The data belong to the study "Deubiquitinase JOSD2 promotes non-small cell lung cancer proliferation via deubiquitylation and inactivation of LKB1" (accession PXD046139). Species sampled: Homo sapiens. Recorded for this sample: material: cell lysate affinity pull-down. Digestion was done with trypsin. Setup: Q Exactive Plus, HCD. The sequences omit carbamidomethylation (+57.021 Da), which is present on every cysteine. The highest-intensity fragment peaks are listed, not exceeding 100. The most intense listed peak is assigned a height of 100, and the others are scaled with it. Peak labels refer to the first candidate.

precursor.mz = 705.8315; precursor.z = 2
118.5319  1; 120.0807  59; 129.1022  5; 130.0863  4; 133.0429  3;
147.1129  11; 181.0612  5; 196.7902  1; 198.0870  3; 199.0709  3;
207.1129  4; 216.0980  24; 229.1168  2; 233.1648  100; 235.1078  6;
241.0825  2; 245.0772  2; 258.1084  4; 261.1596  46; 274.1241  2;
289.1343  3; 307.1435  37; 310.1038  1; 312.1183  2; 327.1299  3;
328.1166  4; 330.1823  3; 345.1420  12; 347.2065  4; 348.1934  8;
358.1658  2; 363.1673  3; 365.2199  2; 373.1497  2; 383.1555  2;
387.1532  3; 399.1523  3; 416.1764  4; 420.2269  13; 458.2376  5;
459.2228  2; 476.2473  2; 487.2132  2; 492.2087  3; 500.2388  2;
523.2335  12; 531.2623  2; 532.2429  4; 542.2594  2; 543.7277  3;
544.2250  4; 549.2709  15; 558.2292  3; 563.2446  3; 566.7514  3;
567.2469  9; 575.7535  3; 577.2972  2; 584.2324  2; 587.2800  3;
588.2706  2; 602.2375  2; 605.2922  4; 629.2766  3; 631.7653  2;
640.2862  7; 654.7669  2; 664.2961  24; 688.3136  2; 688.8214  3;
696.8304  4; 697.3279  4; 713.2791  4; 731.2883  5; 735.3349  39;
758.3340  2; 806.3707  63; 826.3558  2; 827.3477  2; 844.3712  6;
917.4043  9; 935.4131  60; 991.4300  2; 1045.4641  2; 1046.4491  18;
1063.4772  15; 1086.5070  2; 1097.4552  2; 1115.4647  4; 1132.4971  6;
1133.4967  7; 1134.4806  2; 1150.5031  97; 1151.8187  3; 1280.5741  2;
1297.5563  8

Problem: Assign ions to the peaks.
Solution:
147.1129 → y1
307.1435 → y2
420.2269 → y3
549.2709 → y4
664.2961 → y5
735.3349 → y6
806.3707 → y7
935.4131 → y8
1063.4772 → y9
532.2429 → y9^2
1150.5031 → y10
575.7535 → y10^2
261.1596 → b2
348.1934 → b3
476.2473 → b4
605.2922 → b5
991.4300 → b9
129.1022 → y1-H2O
130.0863 → y1-NH3
289.1343 → y2-H2O
531.2623 → y4-H2O
917.4043 → y8-H2O
1045.4641 → y9-H2O
1046.4491 → y9-NH3
523.2335 → y9-H2O^2
1132.4971 → y10-H2O
566.7514 → y10-H2O^2
567.2469 → y10-NH3^2
640.2862 → y11-H2O^2
330.1823 → b3-H2O
458.2376 → b4-H2O
459.2228 → b4-NH3
587.2800 → b5-H2O
588.2706 → b5-NH3
1086.5070 → b10-H2O
233.1648 → a2
577.2972 → a5
696.8304 → precursor-H2O^2
198.0870 → int. SQ-H2O
207.1129 → int. FS-CO
216.0980 → int. SQ
235.1078 → int. FS
245.0772 → int. DE
258.1084 → int. QE
274.1241 → int. IC
327.1299 → int. SQE-H2O
345.1420 → int. SQE
363.1673 → int. FSQ
387.1532 → int. EAAD
416.1764 → int. SQEA
492.2087 → int. FSQE
120.0807 → Imm-F
133.0429 → Imm-C(cam)
697.3279 → precursor-H2O^2 M+1
1133.4967 → y10-H2O M+1

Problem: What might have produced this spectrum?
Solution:
1. LFSQEAADEICK [0.99]

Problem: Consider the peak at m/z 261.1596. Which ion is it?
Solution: The peak at m/z 261.1596 is assigned to b2, which represents the first 2 residues (LF), charge 1+.

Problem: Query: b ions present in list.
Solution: b2, b3, b4, b5 and b9.